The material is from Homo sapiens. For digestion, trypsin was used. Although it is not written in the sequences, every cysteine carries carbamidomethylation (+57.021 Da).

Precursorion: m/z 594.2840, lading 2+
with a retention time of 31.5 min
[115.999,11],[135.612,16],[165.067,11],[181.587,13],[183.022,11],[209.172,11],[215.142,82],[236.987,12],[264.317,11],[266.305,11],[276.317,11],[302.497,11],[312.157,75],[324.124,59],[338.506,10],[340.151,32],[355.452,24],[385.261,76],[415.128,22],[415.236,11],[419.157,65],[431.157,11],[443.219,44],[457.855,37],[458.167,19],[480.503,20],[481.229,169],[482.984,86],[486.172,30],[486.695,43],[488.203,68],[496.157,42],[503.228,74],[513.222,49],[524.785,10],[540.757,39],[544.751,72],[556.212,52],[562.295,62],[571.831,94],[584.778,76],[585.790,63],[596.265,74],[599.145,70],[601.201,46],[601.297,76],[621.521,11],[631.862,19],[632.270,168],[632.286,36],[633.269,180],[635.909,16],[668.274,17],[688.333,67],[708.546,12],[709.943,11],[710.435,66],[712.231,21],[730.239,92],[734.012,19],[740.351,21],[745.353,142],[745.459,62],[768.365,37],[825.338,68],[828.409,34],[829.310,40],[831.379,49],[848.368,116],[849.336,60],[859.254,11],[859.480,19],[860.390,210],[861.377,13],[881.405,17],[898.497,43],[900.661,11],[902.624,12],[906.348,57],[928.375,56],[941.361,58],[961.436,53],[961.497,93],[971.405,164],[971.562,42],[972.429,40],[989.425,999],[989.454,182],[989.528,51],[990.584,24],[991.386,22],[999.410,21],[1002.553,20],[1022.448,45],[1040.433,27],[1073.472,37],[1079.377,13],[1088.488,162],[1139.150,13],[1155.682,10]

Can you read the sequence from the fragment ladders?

A neutral mass of 1186.553 Da follows from the precursor at m/z 594.2840 with charge 2+.

From the C-terminus, the y series, with water plus one proton (19.018) as its origin:
y? 503.228: +484.210 = residues left unassigned
y? 632.270: +129.042 = E
y? 745.353: +113.083 = L/I
y? 860.390: +115.037 = D
y? 989.425: +129.035 = E
y? 1088.488: +99.063 = V
Step from the last y ion to MH+: 99.07 = V

Reading the b ions from the N-terminus, with a proton (1.007) as the start:
b? 443.219: +442.212 = residues left unassigned
b? 928.375: +485.156 = residues left unassigned
Last b ion to MH+ minus water: 241.18 = maybe K + L/I; order not shown

From b 928.375, y 503.228 and the neutral mass: 243.04 = Y(+79.97)

So far the sequence reads VVEDLEY(ph)[gap 241.18], with masses in place of the unread parts. Mass does not tell L from I, so L stands for either.

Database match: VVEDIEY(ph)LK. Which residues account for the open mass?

241.18 Da is LK, whose residues add up to 241.179.
Its calculated mass is 1186.552 Da, and the precursor gives 1186.553.

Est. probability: 99%
Identified fragments:
443.219  b4
486.695  y7-NH3²⁺
503.228  y3
544.751  y8²⁺
632.270  y4
745.353  y5
860.390  y6
928.375  b7
971.405  y7-H2O
989.425  y7
1088.488  y8